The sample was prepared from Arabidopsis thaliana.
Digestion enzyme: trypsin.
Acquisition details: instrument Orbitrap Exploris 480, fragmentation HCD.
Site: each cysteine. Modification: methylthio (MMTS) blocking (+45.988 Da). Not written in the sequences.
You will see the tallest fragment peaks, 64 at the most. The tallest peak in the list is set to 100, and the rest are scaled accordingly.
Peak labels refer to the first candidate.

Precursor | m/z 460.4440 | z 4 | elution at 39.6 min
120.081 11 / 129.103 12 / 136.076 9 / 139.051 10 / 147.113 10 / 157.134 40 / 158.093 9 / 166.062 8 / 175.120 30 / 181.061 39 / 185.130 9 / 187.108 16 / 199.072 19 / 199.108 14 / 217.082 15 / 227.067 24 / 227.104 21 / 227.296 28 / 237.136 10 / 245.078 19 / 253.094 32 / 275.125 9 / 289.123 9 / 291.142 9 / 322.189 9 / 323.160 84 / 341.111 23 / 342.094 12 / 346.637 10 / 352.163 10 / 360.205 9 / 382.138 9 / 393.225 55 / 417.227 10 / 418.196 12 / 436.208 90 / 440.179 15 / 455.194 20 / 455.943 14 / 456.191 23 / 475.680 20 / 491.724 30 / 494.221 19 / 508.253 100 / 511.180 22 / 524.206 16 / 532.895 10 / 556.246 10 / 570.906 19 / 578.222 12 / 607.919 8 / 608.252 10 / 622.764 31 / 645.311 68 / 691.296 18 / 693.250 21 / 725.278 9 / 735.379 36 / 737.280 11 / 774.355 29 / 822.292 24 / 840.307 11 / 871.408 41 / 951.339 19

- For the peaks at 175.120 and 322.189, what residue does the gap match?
  The separation is 147.069, consistent with phenylalanine (F) at residue mass 147.068.

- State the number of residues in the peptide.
  Peptide length = 15 residues.

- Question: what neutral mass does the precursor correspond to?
  1837.747 Da = 4 × (m/z − 1.00728).

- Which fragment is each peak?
  - imm F, 120.081
- y(1)-NH3, 158.093
- y(1), 175.120
- internal EP-CO, 199.108
- internal DE-CO, 217.082
- b(2)-NH3, 227.067
- internal EP, 227.104
- internal VH, 237.136
- internal DE, 245.078
- internal HD, 253.094
- b(5)-H2O^2, 289.123
- y(7)^3, 291.142
- y(2), 322.189
- y(5)^2, 323.160
- b(3)-H2O, 341.111
- b(3)-NH3, 342.094
- b(6)-H2O^2, 346.637
- internal DVH, 352.163
- internal HDE, 382.138
- y(3), 393.225
- y(7)^2, 436.208
- b(4)-H2O, 440.179
- parent-H2O^4, 455.943
- parent-NH3^4, 456.191
- b(8)-H2O^2, 475.680
- y(8)-H2O^2, 491.724
- y(12)^3, 494.221
- y(4), 508.253
- internal HDEE, 511.180
- b(9)-H2O^2, 524.206
- y(9)-H2O^2, 556.246
- y(14)^3, 570.906
- b(5)-NH3, 578.222
- y(10)^2, 622.764
- y(5), 645.311
- y(11)^2, 691.296
- b(6)-NH3, 693.250
- y(6), 774.355
- b(7)-NH3, 822.292
- y(7), 871.408
- b(8)-NH3, 951.339

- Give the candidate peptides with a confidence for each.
  QDDVHDEEPEHDAFR, very strong, 99%